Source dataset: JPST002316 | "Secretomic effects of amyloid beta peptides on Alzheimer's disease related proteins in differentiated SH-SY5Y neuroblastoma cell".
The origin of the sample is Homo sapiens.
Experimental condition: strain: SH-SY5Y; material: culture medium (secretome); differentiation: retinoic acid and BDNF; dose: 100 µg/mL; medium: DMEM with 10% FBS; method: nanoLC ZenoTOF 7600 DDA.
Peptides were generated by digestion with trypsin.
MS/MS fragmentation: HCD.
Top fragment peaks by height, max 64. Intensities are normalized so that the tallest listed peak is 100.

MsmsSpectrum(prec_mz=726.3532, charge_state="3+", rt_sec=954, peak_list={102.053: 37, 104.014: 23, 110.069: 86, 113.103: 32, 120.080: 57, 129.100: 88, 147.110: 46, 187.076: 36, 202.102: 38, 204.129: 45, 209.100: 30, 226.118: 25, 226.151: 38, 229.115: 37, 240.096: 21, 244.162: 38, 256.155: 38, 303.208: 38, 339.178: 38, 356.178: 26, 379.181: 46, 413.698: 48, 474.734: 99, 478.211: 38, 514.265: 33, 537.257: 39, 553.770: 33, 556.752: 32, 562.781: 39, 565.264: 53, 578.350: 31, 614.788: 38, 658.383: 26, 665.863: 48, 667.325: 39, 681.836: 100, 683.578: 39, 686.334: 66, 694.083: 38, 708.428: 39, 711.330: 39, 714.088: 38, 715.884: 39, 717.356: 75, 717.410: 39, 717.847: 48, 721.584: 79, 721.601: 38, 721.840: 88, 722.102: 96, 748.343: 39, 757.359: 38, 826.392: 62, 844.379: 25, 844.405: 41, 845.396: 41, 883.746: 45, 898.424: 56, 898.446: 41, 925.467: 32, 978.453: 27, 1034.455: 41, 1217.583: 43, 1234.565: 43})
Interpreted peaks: 147.110: y1 +K | 303.208: y3 +VG | 1234.565: y12 | 667.325: y13^2 +V | 686.334: b6 | 757.359: b7 +A | 379.181: b7^2 | 844.405: b8 +S | 826.392: b8-H2O | 413.698: b8-H2O^2 | 925.467: b9-H2O | 614.788: b12-H2O^2 | 978.453: b19-H2O^2 | 102.053: imm E | 110.069: imm H | 120.080: imm F
Candidate peptides:
1. H[+57.0215]TFSGVASVESSSGEAFHVGK (30%)
2. [+57.0215]-HTFSGVASVESSSGEAFHVGK (10%)
Measured neutral mass: 2176.038 Da